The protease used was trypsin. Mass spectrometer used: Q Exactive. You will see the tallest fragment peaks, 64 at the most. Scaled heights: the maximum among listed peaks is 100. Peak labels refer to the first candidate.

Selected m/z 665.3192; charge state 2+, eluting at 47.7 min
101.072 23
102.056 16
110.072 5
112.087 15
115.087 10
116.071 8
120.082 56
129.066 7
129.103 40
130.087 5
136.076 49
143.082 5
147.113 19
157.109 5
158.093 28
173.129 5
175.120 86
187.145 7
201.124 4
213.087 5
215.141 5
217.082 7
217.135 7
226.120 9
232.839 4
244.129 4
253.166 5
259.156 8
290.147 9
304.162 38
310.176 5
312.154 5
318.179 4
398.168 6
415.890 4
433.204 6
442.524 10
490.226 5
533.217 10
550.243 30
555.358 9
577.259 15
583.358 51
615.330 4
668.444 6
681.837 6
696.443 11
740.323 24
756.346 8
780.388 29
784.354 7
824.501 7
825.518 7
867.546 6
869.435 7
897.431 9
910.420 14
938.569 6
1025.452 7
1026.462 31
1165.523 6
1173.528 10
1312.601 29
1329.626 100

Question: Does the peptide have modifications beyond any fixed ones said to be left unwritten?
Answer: No modifications to list.

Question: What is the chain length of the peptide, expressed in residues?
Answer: The peptide is 10 residues long.

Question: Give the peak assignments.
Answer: 102.056 (imm(E)) | 112.087 (imm(R-NH3)) | 120.082 (imm(F)) | 157.109 (y1-H2O+) | 158.093 (y1-NH3+) | 175.120 (y1+) | 304.162 (y2+) | 433.204 (y3+) | 533.217 (b4-NH3+) | 550.243 (b4+) | 756.346 (a6+) | 780.388 (y6+) | 784.354 (b6+) | 869.435 (a7+) | 897.431 (b7+) | 1026.462 (b8+) | 1173.528 (y9+) | 1329.626 (p+)

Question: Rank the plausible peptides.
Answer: RFMDSFIEER - 0.99

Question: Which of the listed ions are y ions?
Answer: y1, y2, y3, y6 and y9.

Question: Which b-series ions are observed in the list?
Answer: b4, b6, b7 and b8.

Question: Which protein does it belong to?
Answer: Basic membrane protein (tpn39b, A0A0B7GTT8, Treponema phagedenis), residues 65 to 74.

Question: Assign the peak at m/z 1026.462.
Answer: m/z 1026.462 represents b8+, namely the first 8 residues (RFMDSFIE), charge 1+.